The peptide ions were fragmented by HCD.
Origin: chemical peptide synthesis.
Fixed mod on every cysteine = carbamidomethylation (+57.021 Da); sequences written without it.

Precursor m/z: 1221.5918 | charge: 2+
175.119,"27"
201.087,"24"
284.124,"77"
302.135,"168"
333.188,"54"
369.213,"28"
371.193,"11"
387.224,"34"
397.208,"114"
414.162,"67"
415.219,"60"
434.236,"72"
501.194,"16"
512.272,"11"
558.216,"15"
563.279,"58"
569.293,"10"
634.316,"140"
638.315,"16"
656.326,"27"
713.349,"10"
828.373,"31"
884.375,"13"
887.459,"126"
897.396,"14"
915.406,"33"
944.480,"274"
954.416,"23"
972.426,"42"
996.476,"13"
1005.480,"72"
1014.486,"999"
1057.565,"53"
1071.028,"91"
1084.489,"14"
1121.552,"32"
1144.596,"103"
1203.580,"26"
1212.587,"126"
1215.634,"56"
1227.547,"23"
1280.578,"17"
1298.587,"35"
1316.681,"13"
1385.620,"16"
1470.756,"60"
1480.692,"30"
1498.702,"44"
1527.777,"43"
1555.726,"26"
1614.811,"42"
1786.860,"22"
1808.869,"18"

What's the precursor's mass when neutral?
It is 2441.169 Da, since (m/z − 1.00728) × 2 gives that value.

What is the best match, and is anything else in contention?
1) AETLPGSGDSGPGTASLGPGVAETGTR, 99%

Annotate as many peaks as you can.
175.119 → y1
201.087 → b2
284.124 → b3-H2O
302.135 → b3
333.188 → y3
369.213 → int(TLPG)
387.224 → a4
397.208 → b4-H2O
414.162 → int(PGSGD)
415.219 → b4
434.236 → y4
501.194 → int(PGSGDS)
512.272 → b5
563.279 → y5
569.293 → b6
634.316 → y6
638.315 → b7-H2O
656.326 → b7
713.349 → b8
828.373 → b9
887.459 → y9
897.396 → b10-H2O
915.406 → b10
944.480 → y10
954.416 → b11-H2O
972.426 → b11
1005.480 → y23-H2O(2+)
1014.486 → y23(2+)
1057.565 → y11
1071.028 → y24(2+)
1121.552 → y25(2+)
1144.596 → y12
1212.587 → precursor-H2O(2+)
1215.634 → y13
1227.547 → b14
1280.578 → b15-H2O
1298.587 → b15
1316.681 → y14
1385.620 → b16
1470.756 → y16
1480.692 → b17-H2O
1498.702 → b17
1527.777 → y17
1555.726 → b18
1614.811 → y18
1786.860 → y20
1808.869 → b21